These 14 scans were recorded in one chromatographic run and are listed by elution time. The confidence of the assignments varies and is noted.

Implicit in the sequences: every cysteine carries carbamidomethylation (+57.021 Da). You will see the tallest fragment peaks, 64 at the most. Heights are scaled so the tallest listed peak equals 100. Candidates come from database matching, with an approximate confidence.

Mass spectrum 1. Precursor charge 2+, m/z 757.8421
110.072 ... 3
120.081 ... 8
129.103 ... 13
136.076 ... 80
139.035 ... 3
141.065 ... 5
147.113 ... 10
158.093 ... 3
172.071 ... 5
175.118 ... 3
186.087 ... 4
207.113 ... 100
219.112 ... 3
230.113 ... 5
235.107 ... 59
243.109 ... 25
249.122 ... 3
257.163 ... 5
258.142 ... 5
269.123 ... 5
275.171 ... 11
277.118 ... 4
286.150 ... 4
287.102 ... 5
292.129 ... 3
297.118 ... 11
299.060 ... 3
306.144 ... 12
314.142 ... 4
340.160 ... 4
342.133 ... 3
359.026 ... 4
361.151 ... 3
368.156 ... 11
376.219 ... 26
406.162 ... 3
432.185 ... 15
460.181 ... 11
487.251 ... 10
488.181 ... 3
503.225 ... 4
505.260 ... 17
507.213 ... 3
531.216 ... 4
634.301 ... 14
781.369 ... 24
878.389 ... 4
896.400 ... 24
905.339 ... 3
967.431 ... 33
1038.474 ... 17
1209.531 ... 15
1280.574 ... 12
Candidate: AYAGNAADFEETQK - very strong
What each peak is: 120.081 imm. F, 129.103 y1-H2O, 136.076 imm. Y, 147.113 y1, 158.093 NA-CO internal, 172.071 GN internal, 186.087 NA internal, 207.113 a2, 230.113 TQ internal, 235.107 b2, 243.109 AGN internal, 249.122 FE-CO internal, 257.163 y2-H2O, 258.142 y2-NH3, 275.171 y2, 277.118 FE internal, 292.129 YAG internal, 306.144 b3, 314.142 AGNA internal, 376.219 y3, 406.162 FEE internal, 460.181 b5-NH3, 487.251 y4-H2O, 505.260 y4, 507.213 FEET internal, 531.216 b6-NH3, 634.301 y5, 781.369 y6, 878.389 y7-H2O, 896.400 y7, 967.431 y8, 1038.474 y9, 1209.531 y11, 1280.574 y12

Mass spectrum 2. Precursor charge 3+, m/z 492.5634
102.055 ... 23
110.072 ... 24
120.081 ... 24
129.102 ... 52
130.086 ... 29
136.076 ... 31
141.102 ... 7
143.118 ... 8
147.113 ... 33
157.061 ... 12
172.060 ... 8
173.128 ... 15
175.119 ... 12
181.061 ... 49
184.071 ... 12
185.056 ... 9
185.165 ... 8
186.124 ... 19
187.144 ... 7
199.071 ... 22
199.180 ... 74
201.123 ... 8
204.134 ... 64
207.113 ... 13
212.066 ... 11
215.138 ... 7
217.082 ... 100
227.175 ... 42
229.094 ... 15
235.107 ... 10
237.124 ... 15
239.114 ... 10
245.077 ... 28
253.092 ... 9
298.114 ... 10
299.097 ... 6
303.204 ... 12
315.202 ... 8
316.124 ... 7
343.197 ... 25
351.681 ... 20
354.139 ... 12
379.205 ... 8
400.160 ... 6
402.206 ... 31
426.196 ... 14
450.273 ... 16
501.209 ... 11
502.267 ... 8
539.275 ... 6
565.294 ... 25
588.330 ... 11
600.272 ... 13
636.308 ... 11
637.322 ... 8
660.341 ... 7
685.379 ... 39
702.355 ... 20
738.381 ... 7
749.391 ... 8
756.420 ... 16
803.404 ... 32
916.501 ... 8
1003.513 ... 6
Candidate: DENNSITHDFVGK - very strong
What each peak is: 102.055 imm. E, 110.072 imm. H, 120.081 imm. F, 129.102 y1-H2O, 130.086 y1-NH3, 147.113 y1, 186.124 y2-H2O, 204.134 y2, 217.082 a2, 245.077 b2, 298.114 NNS-H2O internal, 303.204 y3, 316.124 NNS internal, 351.681 y6++, 354.139 THD internal, 400.160 HDF internal, 402.206 y7++, 450.273 y4, 501.209 THDF internal, 502.267 y9++, 565.294 y5, 702.355 y6, 803.404 y7, 1003.513 y9

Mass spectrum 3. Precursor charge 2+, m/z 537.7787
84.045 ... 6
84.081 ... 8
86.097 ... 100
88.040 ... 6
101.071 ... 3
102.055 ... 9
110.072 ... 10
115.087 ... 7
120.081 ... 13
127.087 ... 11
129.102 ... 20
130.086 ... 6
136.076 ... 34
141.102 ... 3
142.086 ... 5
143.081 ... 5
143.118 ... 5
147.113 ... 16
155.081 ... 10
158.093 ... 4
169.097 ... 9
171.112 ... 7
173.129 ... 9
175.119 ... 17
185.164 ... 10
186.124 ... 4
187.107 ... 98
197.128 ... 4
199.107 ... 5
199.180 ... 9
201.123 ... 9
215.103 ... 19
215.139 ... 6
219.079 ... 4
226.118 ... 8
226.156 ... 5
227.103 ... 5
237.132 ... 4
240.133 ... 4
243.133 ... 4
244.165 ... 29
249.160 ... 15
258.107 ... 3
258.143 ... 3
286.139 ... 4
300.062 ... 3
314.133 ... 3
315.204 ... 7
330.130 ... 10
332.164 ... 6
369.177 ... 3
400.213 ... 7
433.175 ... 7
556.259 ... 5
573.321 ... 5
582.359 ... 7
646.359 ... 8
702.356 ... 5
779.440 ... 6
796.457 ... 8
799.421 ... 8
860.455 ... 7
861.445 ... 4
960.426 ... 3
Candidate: DVDVAM[Oxidation]IAPK - very strong
What each peak is: 84.081 imm. K-NH3, 86.097 imm. L/I, 88.040 a1, 129.102 y1-H2O, 130.086 y1-NH3, 141.102 AP-CO internal, 143.118 VA-CO internal, 147.113 y1, 169.097 AP internal, 171.112 VA internal, 187.107 a2, 215.103 b2, 219.079 AM[Oxidation] internal, 226.156 y2-H2O, 244.165 y2, 286.139 DVA internal, 315.204 y3, 330.130 b3, 332.164 AM[Oxidation]I internal, 433.175 DVAM[Oxidation] internal, 582.359 y6-CH4SO, 646.359 y6, 796.457 y8-CH4SO, 860.455 y8, 861.445 y8 13C

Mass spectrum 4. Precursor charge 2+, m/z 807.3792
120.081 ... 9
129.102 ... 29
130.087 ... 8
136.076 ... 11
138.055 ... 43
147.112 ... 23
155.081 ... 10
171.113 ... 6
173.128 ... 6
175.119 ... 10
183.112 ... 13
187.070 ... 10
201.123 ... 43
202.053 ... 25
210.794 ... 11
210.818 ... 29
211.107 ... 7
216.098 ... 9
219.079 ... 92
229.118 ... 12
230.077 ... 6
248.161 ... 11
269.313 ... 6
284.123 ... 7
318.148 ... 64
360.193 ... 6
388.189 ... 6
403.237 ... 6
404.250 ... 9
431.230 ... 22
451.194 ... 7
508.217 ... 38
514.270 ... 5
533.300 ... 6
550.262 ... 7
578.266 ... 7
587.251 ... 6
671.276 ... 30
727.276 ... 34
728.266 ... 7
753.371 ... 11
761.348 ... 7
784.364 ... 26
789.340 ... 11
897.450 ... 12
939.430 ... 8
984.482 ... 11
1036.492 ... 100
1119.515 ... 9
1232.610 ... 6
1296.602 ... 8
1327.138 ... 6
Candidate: AM[Oxidation]VLM[Oxidation]PGEGYEGVTK - very strong
What each peak is: 129.102 y1-H2O, 130.087 y1-NH3, 136.076 imm. Y, 147.112 y1, 155.081 b2-CH4SO, 173.128 VT-CO internal, 183.112 VT-H2O internal, 187.070 GE internal, 201.123 VT internal, 219.079 b2, 248.161 y2, 284.123 PGE internal, 318.148 b3, 360.193 M[Oxidation]VL internal, 403.237 a4, 404.250 y4, 431.230 b4, 514.270 b5-CH4SO, 533.300 y5, 578.266 b5, 753.371 y7, 939.430 y9, 1036.492 y10, 1119.515 y11-CH4SO, 1232.610 y12-CH4SO, 1296.602 y12

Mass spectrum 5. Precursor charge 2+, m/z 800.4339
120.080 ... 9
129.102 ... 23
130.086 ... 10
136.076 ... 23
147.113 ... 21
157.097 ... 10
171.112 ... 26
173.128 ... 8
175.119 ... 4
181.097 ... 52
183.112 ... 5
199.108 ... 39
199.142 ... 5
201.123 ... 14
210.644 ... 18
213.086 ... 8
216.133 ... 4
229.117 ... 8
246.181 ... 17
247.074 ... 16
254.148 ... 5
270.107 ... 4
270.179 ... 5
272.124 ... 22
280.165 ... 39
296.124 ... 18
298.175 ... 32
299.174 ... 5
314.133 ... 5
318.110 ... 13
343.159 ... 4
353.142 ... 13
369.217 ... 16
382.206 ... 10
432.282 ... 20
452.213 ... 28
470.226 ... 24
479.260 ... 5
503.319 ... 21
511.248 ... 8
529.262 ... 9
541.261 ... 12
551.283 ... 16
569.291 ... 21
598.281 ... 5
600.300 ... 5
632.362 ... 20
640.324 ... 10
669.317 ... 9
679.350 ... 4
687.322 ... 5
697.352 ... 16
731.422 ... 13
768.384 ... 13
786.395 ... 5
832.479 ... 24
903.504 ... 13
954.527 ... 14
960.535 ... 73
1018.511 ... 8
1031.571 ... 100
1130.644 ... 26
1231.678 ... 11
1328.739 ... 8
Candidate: VGDPTVAGATVEASVVK - very strong
What each peak is: 129.102 a2, 130.086 y1-NH3, 147.113 y1, 157.097 b2, 171.112 VA internal, 173.128 TV-CO internal, 181.097 PT-H2O internal, 183.112 TV-H2O internal, 199.108 PT internal, 199.142 VV internal, 201.123 TV internal, 213.086 DP internal, 229.117 VE internal, 246.181 y2, 270.107 GDP internal, 272.124 b3, 280.165 PTV-H2O internal, 296.124 DPT-H2O internal, 298.175 PTV internal, 299.174 VAGA internal, 314.133 DPT internal, 369.217 PTVA internal, 432.282 y4, 452.213 b5-H2O, 470.226 b5, 503.319 y5, 551.283 b6-H2O, 569.291 b6, 632.362 y6, 640.324 b7, 679.350 b8-H2O, 697.352 b8, 731.422 y7, 768.384 b9, 832.479 y8, 903.504 y9, 960.535 y10, 1031.571 y11, 1130.644 y12, 1231.678 y13, 1328.739 y14

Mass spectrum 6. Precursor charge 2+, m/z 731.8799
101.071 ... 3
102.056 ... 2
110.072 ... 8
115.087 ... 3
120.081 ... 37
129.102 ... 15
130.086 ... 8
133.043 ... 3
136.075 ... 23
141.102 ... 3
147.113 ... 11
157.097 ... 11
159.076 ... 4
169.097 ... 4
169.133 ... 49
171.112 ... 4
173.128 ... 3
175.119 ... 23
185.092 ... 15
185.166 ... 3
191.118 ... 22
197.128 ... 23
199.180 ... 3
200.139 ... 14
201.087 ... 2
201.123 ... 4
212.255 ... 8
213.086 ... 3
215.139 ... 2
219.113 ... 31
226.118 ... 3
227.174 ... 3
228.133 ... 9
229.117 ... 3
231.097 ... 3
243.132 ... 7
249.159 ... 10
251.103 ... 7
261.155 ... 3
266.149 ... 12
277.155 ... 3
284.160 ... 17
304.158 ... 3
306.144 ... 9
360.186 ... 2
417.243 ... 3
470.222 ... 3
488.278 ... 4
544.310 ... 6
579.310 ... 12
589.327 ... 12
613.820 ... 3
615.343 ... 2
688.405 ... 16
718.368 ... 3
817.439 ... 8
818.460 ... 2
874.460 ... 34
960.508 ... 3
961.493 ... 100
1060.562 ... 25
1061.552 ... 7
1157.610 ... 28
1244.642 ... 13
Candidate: FASPVSGEVTAIER - very strong
What each peak is: 102.056 imm. E, 120.081 imm. F, 157.097 SP-CO internal, 159.076 AS internal, 169.133 PV-CO internal, 173.128 VT-CO internal, 175.119 y1, 185.092 SP internal, 191.118 a2, 197.128 PV internal, 201.123 VT internal, 215.139 IE-CO internal, 219.113 b2, 229.117 EV internal, 243.132 IE internal, 266.149 SPV-H2O internal, 284.160 SPV internal, 304.158 y2, 306.144 b3, 417.243 y3, 470.222 PVSGE internal, 488.278 y4, 579.310 y11++, 589.327 y5, 613.820 y12-H2O++, 688.405 y6, 817.439 y7, 961.493 y9, 1060.562 y10, 1061.552 y10 13C, 1157.610 y11, 1244.642 y12

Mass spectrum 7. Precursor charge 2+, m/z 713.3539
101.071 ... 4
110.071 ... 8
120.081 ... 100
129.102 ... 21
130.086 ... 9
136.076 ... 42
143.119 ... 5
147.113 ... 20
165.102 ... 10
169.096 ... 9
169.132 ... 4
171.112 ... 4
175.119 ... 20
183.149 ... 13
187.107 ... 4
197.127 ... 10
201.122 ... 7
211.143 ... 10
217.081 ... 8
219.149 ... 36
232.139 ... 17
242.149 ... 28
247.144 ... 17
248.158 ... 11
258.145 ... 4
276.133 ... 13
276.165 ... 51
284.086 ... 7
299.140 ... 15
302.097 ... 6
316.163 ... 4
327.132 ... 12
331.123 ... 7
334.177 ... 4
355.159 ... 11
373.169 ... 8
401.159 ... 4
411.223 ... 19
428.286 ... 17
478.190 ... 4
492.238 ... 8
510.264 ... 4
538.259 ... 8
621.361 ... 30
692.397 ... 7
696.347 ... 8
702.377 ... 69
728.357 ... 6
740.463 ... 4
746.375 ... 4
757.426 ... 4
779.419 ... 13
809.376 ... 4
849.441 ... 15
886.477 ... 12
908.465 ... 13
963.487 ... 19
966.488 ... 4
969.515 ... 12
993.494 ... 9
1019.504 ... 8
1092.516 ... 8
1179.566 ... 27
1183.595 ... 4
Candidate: VFSENFPITDTR - very strong
What each peak is: 120.081 imm. F, 175.119 y1, 183.149 PI-CO internal, 211.143 PI internal, 217.081 SE internal, 219.149 a2, 247.144 b2, 276.165 y2, 316.163 b3-H2O, 331.123 SEN internal, 334.177 b3, 478.190 FSEN internal, 492.238 y4, 538.259 y9-NH3++, 702.377 y6, 849.441 y7, 963.487 y8, 1092.516 y9, 1179.566 y10

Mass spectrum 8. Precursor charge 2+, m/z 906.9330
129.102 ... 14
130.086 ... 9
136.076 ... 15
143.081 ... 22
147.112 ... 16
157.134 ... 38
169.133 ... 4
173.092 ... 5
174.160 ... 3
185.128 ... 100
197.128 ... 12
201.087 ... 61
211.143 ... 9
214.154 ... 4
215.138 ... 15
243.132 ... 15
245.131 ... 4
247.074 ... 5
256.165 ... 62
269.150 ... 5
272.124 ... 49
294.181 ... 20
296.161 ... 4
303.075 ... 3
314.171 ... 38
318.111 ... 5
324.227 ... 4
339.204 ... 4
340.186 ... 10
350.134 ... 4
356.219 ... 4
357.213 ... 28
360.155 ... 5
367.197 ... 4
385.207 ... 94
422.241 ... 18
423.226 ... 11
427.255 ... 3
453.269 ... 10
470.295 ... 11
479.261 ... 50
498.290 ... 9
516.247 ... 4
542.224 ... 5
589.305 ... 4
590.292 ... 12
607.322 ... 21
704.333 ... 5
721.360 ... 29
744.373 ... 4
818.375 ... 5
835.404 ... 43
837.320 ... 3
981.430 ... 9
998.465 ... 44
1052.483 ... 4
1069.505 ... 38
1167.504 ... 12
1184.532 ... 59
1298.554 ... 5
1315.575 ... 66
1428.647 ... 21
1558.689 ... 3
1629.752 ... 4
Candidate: LAAEIMDAYNNQGGAFK - very strong
What each peak is: 129.102 y1-H2O, 130.086 y1-NH3, 136.076 imm. Y, 143.081 AA internal, 147.112 y1, 157.134 a2, 173.092 AE-CO internal, 185.128 b2, 201.087 AE internal, 215.138 EI-CO internal, 243.132 EI internal, 245.131 IM internal, 247.074 MD internal, 256.165 b3, 272.124 AAE internal, 294.181 y2, 296.161 AEI-H2O internal, 314.171 AEI internal, 318.111 MDA internal, 350.134 DAY internal, 357.213 a4, 360.155 IMD internal, 367.197 b4-H2O, 385.207 b4, 422.241 y4, 470.295 a5, 479.261 y5, 498.290 b5, 590.292 y6-NH3, 607.322 y6, 704.333 y7-NH3, 721.360 y7, 818.375 y8-NH3, 835.404 y8, 981.430 y9-NH3, 998.465 y9, 1052.483 y10-NH3, 1069.505 y10, 1167.504 y11-NH3, 1184.532 y11, 1298.554 y12-NH3, 1315.575 y12, 1428.647 y13

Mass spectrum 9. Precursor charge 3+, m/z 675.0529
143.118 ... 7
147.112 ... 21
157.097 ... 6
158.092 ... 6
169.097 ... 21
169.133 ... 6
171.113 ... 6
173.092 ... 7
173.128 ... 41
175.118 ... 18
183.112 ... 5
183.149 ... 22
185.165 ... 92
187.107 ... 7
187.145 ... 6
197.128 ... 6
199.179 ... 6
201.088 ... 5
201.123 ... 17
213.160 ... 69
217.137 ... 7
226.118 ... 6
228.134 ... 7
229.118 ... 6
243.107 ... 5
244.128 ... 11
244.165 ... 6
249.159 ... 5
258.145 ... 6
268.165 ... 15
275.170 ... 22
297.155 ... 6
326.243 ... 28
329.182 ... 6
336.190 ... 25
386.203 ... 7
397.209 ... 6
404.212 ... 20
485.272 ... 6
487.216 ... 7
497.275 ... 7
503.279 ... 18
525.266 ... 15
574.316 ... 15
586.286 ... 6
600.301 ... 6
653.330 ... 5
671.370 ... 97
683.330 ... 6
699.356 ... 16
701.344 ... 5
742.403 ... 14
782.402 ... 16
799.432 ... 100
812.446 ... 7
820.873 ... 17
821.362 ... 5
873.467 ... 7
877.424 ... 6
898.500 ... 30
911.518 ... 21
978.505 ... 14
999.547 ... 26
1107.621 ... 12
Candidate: VLLVDKDGAITVGAPAVEGAK - very strong
What each peak is: 143.118 AV-CO internal, 147.112 y1, 157.097 VG internal, 169.097 AP internal, 171.113 AV internal, 185.165 a2, 201.123 y2-NH3, 213.160 b2, 226.118 GAP internal, 228.134 VGA internal, 229.118 VE internal, 244.128 DK internal, 258.145 y3-NH3, 268.165 PAV internal, 275.170 y3, 297.155 GAPA internal, 326.243 b3, 329.182 TVGA internal, 336.190 y7++, 386.203 y4-H2O, 397.209 PAVE internal, 404.212 y4, 485.272 y5-H2O, 503.279 y5, 525.266 PAVEGA internal, 574.316 y6, 671.370 y7, 742.403 y8, 782.402 y9-NH3, 799.432 y9, 898.500 y10, 911.518 b9, 999.547 y11

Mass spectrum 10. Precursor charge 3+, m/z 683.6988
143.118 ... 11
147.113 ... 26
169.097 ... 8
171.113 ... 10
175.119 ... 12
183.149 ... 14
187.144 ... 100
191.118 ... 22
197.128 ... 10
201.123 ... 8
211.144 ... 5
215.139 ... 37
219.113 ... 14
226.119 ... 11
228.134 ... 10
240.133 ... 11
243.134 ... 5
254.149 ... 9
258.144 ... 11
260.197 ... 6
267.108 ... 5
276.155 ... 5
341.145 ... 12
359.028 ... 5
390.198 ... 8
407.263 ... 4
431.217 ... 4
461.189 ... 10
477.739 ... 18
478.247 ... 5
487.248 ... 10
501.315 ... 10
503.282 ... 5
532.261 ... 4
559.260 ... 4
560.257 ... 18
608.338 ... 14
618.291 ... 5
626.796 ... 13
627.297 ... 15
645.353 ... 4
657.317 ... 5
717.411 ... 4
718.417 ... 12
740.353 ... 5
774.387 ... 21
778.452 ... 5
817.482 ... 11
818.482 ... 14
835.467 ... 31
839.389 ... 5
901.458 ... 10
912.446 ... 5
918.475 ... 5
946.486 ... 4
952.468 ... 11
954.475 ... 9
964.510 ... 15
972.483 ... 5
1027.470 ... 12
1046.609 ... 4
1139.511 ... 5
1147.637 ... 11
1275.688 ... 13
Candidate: TIVGHHEPTLEGGLSNFIK - weak or TIVGHHEPTIEGGLSNFIK - weak
Leucine and isoleucine cannot be told apart here.
What each peak is (top candidate): 143.118 GL-CO internal, 147.113 y1, 171.113 GL internal, 187.144 a2, 197.128 b2-H2O, 201.123 LS internal, 215.139 b2, 228.134 GGL internal, 240.133 GLS-H2O internal, 243.134 LE internal, 258.144 GLS internal, 260.197 y2, 267.108 HE internal, 407.263 y3, 431.217 VGHH internal, 461.189 GHHE internal, 477.739 b9-H2O++, 478.247 b9-H2O++ 13C, 608.338 y5, 645.353 b6, 774.387 b7, 778.452 y7, 835.467 y8, 946.486 y9-H2O, 954.475 b9-H2O, 964.510 y9, 972.483 b9, 1275.688 y12

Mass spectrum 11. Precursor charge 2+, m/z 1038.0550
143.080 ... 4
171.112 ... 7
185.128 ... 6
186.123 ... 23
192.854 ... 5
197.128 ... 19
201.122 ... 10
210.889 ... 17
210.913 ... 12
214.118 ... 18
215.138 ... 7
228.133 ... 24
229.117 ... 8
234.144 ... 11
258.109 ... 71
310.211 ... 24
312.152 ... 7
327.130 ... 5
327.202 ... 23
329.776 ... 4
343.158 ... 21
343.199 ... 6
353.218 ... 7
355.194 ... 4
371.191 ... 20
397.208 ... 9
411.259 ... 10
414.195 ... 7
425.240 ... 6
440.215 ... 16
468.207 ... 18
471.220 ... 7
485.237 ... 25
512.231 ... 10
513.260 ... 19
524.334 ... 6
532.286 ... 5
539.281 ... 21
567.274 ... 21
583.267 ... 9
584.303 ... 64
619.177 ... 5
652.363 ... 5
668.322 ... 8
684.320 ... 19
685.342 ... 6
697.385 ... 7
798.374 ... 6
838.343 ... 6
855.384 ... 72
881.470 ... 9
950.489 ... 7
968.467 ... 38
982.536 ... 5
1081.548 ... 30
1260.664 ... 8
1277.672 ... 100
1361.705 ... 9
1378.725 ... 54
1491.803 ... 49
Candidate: AADLNVITPVLIGNTADYSK - very strong
What each peak is: 143.080 b2, 171.112 IG internal, 186.123 NV-CO internal, 197.128 PV internal, 201.122 DL-CO internal, 214.118 NV internal, 215.138 IT internal, 228.133 LN internal, 229.117 DL internal, 234.144 y2, 258.109 b3, 310.211 PVL internal, 327.202 LNV internal, 343.158 DLN internal, 343.199 a4, 371.191 b4, 397.208 y3, 411.259 VITP internal, 414.195 ADLN internal, 468.207 b5-NH3, 485.237 b5, 512.231 y4, 567.274 b6-NH3, 583.267 y5, 584.303 b6, 684.320 y6, 697.385 b7, 798.374 y7, 838.343 y8-NH3, 855.384 y8, 968.467 y9, 1081.548 y10, 1260.664 y12-NH3, 1277.672 y12, 1361.705 y13-NH3, 1378.725 y13, 1491.803 y14

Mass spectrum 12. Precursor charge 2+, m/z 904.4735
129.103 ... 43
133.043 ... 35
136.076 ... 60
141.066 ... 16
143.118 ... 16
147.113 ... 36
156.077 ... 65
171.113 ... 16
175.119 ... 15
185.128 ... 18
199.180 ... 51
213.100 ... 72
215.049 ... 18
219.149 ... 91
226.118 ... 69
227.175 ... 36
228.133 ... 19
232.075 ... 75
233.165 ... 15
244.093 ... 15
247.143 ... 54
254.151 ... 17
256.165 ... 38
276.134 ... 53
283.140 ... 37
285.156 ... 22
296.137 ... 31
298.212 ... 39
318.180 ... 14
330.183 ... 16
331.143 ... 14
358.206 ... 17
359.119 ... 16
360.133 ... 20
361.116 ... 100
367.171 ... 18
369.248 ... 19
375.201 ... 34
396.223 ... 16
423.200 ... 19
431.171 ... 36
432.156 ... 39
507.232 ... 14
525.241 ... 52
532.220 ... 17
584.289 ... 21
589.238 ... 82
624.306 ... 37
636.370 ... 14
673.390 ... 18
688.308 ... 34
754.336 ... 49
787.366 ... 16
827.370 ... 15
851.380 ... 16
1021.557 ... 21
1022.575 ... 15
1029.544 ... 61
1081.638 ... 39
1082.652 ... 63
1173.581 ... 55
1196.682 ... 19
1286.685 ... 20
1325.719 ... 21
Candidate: FVAGFIGSPQMNLIDAK - very strong
What each peak is: 129.103 y1-H2O, 147.113 y1, 219.149 a2, 247.143 b2, 318.180 b3, 375.201 b4, 673.390 y6, 1029.544 y9, 1173.581 y11, 1286.685 y12

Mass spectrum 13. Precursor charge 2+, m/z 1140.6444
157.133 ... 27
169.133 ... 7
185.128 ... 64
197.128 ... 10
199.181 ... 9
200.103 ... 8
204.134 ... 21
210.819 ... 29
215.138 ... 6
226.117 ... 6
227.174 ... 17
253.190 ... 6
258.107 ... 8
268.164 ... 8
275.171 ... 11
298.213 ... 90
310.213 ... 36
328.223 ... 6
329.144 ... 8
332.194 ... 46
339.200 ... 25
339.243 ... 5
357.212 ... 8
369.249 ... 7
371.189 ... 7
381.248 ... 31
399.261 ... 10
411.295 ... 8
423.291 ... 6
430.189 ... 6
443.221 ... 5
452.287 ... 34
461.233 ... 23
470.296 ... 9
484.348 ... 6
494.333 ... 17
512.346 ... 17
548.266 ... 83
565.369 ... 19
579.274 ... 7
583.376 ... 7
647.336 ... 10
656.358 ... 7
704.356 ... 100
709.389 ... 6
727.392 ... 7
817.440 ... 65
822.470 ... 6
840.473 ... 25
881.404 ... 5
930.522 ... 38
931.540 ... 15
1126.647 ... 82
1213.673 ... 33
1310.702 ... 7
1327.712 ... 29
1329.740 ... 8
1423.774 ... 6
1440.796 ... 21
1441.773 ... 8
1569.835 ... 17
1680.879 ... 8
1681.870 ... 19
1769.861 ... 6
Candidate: AILLTAQELNSPVILGVSEGAGK - very strong
What each peak is: 157.133 a2, 169.133 PV-CO internal, 185.128 b2, 197.128 PV internal, 199.181 IL-CO internal, 200.103 AQ internal, 204.134 y2, 215.138 LT internal, 227.174 IL internal, 258.107 QE internal, 275.171 y3, 298.213 b3, 310.213 PVI internal, 328.223 LLT internal, 329.144 AQE internal, 332.194 y4, 357.212 LGVS internal, 371.189 QEL internal, 399.261 LLTA internal, 411.295 b4, 423.291 PVIL internal, 430.189 TAQE internal, 443.221 y5-H2O, 461.233 y5, 484.348 a5, 494.333 b5-H2O, 512.346 b5, 548.266 y6, 565.369 b6-H2O, 583.376 b6, 647.336 y7, 704.356 y8, 817.440 y9, 822.470 b8-H2O, 840.473 b8, 930.522 y10, 931.540 y10 13C, 1126.647 y12, 1213.673 y13, 1310.702 y14-NH3, 1327.712 y14, 1423.774 y15-NH3, 1440.796 y15, 1569.835 y16, 1680.879 y17-NH3

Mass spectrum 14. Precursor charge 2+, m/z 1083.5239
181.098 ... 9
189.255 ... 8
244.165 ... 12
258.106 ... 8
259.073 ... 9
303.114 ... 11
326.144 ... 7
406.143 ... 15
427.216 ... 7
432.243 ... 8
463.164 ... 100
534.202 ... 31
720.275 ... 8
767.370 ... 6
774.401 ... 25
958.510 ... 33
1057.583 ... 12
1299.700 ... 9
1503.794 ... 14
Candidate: [Gln->pyro-Glu]-QM[Oxidation]FGAEGFEIVAINDLTSPK - very strong
What each peak is: 244.165 y2, 258.106 GAE internal, 259.073 b2, 406.143 b3, 432.243 y4, 463.164 b4, 534.202 b5, 720.275 b7, 774.401 y7, 958.510 y9, 1057.583 y10, 1299.700 y12, 1503.794 y14

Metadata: Sample conditions: organism: human gut metagenome; material: feces. Proteins were proteolysed with trypsin. Data acquired on Q Exactive HF.